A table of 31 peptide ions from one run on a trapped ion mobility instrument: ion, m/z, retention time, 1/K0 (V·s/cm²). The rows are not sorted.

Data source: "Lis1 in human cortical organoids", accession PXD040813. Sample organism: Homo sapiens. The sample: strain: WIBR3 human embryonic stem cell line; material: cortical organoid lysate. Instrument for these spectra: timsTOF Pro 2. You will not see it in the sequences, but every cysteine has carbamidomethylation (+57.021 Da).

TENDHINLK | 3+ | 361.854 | 9.2 min | 0.679
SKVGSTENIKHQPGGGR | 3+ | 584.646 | 4.0 min | 0.822
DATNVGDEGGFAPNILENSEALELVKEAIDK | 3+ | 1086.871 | 97.7 min | 1.068
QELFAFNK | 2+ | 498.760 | 43.4 min | 0.798
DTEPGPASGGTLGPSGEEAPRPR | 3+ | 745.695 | 29.9 min | 0.868
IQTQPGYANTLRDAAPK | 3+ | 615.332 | 32.3 min | 0.878
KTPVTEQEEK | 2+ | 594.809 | 3.7 min | 0.889
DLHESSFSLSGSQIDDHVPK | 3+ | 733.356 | 46.8 min | 1.000
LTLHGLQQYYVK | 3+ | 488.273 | 46.3 min | 0.762
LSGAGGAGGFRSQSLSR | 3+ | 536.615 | 20.8 min | 0.793
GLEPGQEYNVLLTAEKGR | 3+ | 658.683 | 52.2 min | 0.901
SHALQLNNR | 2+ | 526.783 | 7.7 min | 0.831
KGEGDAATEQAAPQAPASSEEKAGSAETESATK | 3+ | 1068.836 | 20.1 min | 1.062
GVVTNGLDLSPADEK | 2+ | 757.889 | 44.6 min | 0.973
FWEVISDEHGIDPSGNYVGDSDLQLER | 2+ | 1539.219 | 69.8 min | 1.353
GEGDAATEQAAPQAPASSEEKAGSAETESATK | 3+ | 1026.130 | 24.1 min | 1.013
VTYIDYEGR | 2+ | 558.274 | 30.4 min | 0.851
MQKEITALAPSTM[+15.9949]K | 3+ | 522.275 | 26.3 min | 0.793
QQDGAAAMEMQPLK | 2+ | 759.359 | 37.5 min | 0.970
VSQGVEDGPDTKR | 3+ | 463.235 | 7.0 min | 0.729
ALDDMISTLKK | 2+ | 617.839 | 44.5 min | 0.906
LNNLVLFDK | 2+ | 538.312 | 51.5 min | 0.855
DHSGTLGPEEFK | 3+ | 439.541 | 25.7 min | 0.708
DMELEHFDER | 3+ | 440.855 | 36.7 min | 0.709
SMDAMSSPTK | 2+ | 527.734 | 13.3 min | 0.814
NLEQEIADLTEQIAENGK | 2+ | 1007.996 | 90.6 min | 1.099
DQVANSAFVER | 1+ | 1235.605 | 27.4 min | 1.517
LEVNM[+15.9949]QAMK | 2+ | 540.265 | 21.1 min | 0.837
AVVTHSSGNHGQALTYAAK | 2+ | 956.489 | 13.2 min | 1.124
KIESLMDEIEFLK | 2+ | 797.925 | 73.5 min | 1.046
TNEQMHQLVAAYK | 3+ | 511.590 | 28.5 min | 0.784